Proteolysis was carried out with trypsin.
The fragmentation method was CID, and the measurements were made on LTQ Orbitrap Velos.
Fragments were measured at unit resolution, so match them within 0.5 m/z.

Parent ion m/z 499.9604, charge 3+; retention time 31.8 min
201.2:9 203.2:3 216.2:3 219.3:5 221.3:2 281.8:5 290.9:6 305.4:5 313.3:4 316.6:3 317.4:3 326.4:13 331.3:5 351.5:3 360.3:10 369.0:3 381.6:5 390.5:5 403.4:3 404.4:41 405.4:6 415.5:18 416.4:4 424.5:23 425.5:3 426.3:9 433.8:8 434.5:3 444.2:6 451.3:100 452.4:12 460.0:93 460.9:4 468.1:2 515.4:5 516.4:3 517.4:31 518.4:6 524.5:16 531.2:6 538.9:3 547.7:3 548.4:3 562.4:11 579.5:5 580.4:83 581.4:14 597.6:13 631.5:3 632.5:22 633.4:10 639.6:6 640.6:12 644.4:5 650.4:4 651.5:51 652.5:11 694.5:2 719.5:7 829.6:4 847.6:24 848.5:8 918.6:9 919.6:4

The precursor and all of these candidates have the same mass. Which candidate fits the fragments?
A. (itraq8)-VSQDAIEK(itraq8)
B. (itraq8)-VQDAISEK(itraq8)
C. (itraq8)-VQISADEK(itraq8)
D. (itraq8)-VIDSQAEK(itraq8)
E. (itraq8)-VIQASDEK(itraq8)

(itraq8)-VIDSQAEK(itraq8), candidate D.

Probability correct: 0.99
Fragment matches: y1 at 451.3; y2 at 580.4; y3 at 651.5; y3^2+ at 326.4; y5^2+ at 433.8; b1 at 404.4; b2 at 517.4; b3 at 632.5; b4 at 719.5; b4^2+ at 360.3; b5 at 847.6; b5^2+ at 424.5; b6 at 918.6; b6^2+ at 460.0; b7^2+ at 524.5; y2-H2O at 562.4; b5-H2O at 829.6; b5-H2O^2+ at 415.5; b1 13C at 405.4; y1 13C at 452.4; b2 13C at 518.4; y2 13C at 581.4; y3 13C at 652.5; b5 13C at 848.5; b6 13C at 919.6